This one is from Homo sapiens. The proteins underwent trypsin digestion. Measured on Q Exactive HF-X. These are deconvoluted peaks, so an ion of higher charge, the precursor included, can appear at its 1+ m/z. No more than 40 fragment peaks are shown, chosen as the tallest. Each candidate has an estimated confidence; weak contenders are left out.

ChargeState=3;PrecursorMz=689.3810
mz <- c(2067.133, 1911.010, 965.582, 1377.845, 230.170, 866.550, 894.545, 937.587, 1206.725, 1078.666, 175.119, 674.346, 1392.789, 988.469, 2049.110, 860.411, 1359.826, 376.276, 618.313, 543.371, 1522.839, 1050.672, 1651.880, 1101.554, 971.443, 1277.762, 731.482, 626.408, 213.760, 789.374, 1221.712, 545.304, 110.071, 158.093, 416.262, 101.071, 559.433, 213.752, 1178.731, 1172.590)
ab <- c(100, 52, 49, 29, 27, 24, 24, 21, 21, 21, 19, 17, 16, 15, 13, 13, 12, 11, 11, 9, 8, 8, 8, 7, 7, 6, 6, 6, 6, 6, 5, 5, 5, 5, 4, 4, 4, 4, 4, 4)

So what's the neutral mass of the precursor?
2065.121 Da. Working: subtract the proton mass 1.00728 from the m/z, then multiply by 3.

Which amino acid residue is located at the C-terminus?
Arginine [R].

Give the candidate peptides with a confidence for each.
[TMT6plex]-K[TMT6plex]SGYAIQADEEQLR, probability 99%

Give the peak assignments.
  101.071 immonium Q
  158.093 y1-NH3
  175.119 y1
  230.170 intact tag
  416.262 y3
  545.304 y4
  559.433 a1
  674.346 y5
  731.482 b3
  789.374 y6
  860.411 y7
  866.550 a4
  894.545 b4
  937.587 a5
  965.582 b5
  971.443 y8-NH3
  988.469 y8
  1050.672 a6
  1078.666 b6
  1101.554 y9
  1172.590 y10
  1178.731 a7
  1206.725 b7
  1277.762 b8
  1392.789 b9